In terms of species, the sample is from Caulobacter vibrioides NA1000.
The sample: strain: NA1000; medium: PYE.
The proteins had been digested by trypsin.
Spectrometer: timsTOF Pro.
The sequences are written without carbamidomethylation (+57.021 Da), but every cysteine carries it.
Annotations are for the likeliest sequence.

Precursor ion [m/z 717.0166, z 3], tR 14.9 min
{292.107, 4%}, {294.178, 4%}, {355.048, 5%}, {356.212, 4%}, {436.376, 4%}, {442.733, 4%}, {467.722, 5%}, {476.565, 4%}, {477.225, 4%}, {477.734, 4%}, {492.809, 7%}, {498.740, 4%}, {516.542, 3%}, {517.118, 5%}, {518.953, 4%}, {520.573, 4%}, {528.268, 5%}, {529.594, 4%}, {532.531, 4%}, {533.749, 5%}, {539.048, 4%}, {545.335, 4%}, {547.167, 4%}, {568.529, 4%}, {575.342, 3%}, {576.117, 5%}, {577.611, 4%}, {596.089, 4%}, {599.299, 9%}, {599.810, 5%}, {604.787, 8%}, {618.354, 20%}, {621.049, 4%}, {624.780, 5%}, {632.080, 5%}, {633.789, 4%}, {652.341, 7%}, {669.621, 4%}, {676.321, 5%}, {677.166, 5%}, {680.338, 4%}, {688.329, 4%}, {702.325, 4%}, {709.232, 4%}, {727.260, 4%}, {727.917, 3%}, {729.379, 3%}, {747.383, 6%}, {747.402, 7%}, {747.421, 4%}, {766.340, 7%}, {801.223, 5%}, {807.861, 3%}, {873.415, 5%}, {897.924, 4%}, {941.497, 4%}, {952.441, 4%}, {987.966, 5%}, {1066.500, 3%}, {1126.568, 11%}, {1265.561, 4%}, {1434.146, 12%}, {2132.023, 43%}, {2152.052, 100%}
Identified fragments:
618.354,y6
1126.568,y11
599.299,y12++
604.787,b12++
766.340,b15++
747.402,y7
652.341,b6
528.268,y10++
624.780,b13-NH3++
987.966,b20++
467.722,b9-H2O++
873.415,b17++
941.497,y9
952.441,b9
897.924,y18++
442.733,y8++
729.379,y7-H2O
807.861,b16-H2O++
Sequences that fit:
1. PTRPEAANDAANGHETLTGAR, 0.99
Mods: none | Monoisotopic mass: 2148.0308 Da | Mass error: -1.3 ppm | Matched intensity: 26% | Backbone bonds with an ion: 11 of 20 | Protein: Probable glycine dehydrogenase (decarboxylating) subunit 2 (gcvPB, Q9A354) | Measured neutral mass: 2148.028 Da | Order not shown by the fragments: P1-R3, P4-A6, A7-D9, T16-L17, T18-A20